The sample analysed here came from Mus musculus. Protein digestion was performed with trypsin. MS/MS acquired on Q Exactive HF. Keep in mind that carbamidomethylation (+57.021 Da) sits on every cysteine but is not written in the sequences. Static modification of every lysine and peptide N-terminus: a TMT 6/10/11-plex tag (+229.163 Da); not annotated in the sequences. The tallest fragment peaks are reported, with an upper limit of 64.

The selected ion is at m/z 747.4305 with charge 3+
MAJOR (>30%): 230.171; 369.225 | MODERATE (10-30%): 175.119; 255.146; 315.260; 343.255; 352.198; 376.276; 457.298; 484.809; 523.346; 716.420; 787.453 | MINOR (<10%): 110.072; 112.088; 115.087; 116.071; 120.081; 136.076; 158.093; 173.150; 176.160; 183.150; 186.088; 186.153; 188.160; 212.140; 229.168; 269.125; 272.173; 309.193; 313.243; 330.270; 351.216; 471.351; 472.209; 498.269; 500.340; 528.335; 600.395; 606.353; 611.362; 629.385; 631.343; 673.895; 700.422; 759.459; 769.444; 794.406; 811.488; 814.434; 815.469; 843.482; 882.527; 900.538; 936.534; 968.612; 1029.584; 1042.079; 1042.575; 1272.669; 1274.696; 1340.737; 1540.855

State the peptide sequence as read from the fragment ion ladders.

The 3+ precursor ion, m/z 747.4305, has neutral mass 2239.270 Da.

y ions: C-terminus first, starting mass water plus a proton (19.018):
y1 175.119: +156.101 = R
y2 272.173: +97.054 = P
y3 369.225: +97.052 = P
y4 498.269: +129.044 = E
y6 968.612: +470.343 = a mass that would fit K(+229.16) + L/I
y ion 1340.737: +372.125 = an open gap
y ion 1540.855: +200.118 = a mass that would fit L/I + S, or T + V
Whole peptide (MH+) minus the last y ion: 699.42 = an open gap

The b ions, taken from the N-terminus, build up from a proton (1.007):
b1 343.255: +342.248 = L/I with the terminal +229.16
b2 457.298: +114.043 = N
b3 528.335: +71.037 = A
b4 629.385: +101.050 = T
b5 700.422: +71.037 = A
b6 787.453: +87.031 = S
b7 900.538: +113.085 = L/I
b8 1029.584: +129.046 = E
b10 1272.669: +243.085 = a mass that would fit D + Q, or E + N, or G + W

The steps fix LNATASLE<243.085><470.343>EPPR, where a mass stands for residues that they leave open. Each L may be isoleucine.

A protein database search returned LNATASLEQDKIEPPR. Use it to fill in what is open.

QD weighs 243.086, for the gap of 243.085.
K(tmt)I weighs 470.342, for the gap of 470.343.
Its calculated mass is 2239.258 Da, and the precursor gives 2239.270.

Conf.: 99%
Assigned peaks: 175.12 [y(1)] | 272.17 [y(2)] | 369.23 [y(3)] | 498.27 [y(4)] | 968.61 [y(6)] | 484.81 [y(6)++] | 606.35 [y(8)++] | 1340.74 [y(9)] | 1540.86 [y(11)] | 343.26 [b(1)] | 457.30 [b(2)] | 528.34 [b(3)] | 629.39 [b(4)] | 700.42 [b(5)] | 787.45 [b(6)] | 900.54 [b(7)] | 1029.58 [b(8)] | 1272.67 [b(10)] | 815.47 [b(11)++] | 936.53 [b(13)++] | 158.09 [y(1)-NH3] | 255.15 [y(2)-NH3] | 351.22 [y(3)-H2O] | 352.20 [y(3)-NH3] | 769.44 [b(6)-H2O] | 882.53 [b(7)-H2O] | 315.26 [a(1)] | 500.34 [a(3)] | 759.46 [a(6)] | 186.09 [int NA] | 471.35 [int KI] | 600.40 [int KIE] | 112.09 [immonium R-NH3] | 230.17 [cleaved tag]